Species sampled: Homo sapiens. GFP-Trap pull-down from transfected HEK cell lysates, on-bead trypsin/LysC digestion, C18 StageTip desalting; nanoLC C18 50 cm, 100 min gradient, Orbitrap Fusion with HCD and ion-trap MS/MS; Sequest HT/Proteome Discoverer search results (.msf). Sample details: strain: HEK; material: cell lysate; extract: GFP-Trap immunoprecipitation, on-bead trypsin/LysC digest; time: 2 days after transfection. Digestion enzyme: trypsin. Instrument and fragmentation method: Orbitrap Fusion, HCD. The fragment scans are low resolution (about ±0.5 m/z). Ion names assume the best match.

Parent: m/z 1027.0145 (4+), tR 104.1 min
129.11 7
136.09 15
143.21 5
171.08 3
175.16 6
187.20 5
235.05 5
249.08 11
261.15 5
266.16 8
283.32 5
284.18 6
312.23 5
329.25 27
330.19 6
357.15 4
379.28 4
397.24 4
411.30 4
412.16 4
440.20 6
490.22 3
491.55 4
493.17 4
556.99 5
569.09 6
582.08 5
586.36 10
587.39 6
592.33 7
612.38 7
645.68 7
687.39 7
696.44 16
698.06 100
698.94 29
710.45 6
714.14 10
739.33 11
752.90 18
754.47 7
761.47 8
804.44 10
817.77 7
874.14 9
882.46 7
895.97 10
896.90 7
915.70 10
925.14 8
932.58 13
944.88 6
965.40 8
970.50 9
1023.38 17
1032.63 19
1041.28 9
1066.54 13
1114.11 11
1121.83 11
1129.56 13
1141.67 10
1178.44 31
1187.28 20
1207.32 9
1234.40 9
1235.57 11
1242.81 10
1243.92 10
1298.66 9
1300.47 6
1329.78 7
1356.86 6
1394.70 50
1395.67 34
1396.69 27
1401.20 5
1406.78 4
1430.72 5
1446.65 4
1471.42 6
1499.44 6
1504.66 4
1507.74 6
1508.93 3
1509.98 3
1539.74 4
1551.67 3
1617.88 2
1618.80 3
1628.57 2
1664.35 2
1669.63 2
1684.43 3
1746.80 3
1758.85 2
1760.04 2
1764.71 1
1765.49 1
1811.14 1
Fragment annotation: 175.16 y1 +R, 329.25 y3 +GP, 1032.63 y9, 1129.56 y10 +P, 1394.70 y13 +PPA, 698.06 y13 2+, 1507.74 y14 +I, 754.47 y14 2+, 895.97 y17 2+ +GLI, 714.14 y20 3+ +DYA, 266.16 b2 +QH, 761.47 b12 2+, 882.46 b14 2+ +IE, 1041.28 b17 2+ +TTD, 312.23 y3-NH3, 249.08 b2-NH3, 493.17 b4-NH3, 739.33 b6-NH3, 1504.66 b12-NH3, 1617.88 b13-NH3, 1746.80 b14-NH3, 1178.44 b20-NH3 2+, 1234.40 b21-H2O 2+, 136.09 immonium Y, 1395.67 y13 isotope, 1508.93 y14 isotope, 1618.80 b13-NH3 isotope
Best candidate: QHEDFVWLHDTLIETTDYAGLIIPPAPTKPDFDGPR, probable, 90%
Modifications: none; Theoretical neutral mass: 4104.0269 Da; Precursor mass error: +0.5 ppm; Explained intensity: 44%; Cleavages seen: 12 of 35; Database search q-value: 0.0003; Protein: Sorting nexin-5 (SNX5, Q9Y5X3); Residues: 68-103; Residues the ladder does not order: Q1-H2, E3-L12, I13-E14, Y18-A19, G20-I22, P24-A26, T28-D33, G34-P35